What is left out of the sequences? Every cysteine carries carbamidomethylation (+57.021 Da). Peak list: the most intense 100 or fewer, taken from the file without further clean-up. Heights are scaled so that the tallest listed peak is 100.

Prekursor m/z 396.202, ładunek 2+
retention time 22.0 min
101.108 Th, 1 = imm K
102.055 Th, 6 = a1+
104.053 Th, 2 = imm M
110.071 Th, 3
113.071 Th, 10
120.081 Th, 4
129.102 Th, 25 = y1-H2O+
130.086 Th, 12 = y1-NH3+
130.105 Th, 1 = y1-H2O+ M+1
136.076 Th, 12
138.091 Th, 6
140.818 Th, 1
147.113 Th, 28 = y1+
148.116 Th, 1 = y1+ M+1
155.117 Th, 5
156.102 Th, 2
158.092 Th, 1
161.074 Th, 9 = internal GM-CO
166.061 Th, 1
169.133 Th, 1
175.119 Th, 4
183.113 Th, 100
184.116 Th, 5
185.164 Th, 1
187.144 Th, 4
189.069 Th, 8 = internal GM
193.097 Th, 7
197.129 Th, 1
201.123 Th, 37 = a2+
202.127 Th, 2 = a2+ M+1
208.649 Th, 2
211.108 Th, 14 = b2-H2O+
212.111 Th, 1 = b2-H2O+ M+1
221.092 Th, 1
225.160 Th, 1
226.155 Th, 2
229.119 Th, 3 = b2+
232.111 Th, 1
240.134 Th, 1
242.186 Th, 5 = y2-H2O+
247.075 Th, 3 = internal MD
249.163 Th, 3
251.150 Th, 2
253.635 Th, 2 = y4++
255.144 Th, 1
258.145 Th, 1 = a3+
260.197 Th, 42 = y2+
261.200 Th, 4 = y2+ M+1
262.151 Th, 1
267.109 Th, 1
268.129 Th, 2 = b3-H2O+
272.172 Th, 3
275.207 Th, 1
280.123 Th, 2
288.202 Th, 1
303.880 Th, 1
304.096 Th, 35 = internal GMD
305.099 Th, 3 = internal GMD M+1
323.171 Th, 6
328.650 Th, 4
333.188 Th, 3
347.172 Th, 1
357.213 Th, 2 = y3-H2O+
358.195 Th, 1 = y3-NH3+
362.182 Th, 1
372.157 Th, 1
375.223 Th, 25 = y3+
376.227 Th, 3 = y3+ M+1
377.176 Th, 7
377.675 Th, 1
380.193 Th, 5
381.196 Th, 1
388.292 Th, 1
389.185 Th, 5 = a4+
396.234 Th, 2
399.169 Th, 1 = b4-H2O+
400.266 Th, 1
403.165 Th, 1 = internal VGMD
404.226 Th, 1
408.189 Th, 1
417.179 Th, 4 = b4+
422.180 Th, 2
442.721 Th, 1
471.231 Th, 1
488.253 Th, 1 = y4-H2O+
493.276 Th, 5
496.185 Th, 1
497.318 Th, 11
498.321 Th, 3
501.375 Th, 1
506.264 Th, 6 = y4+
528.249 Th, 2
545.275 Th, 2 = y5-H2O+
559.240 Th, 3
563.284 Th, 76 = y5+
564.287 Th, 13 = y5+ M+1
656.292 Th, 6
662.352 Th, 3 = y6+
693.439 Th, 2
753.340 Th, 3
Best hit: EVGMDLK
Confidence: 99%
Also possible: n/a
Molecular formula: C33H58N8O12S
Intensity explained: 60%
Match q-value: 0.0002
Species: Homo sapiens
Order not shown by the fragments: none

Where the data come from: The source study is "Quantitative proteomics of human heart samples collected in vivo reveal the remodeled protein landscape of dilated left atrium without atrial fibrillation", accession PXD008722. Sample species: Homo sapiens. Experimental condition: material: right atrium biopsy; clinical group: mitral valve regurgitation; fraction: 11. The peptides come from proteins digested with trypsin. Instrument: Q Exactive; fragmentation: HCD.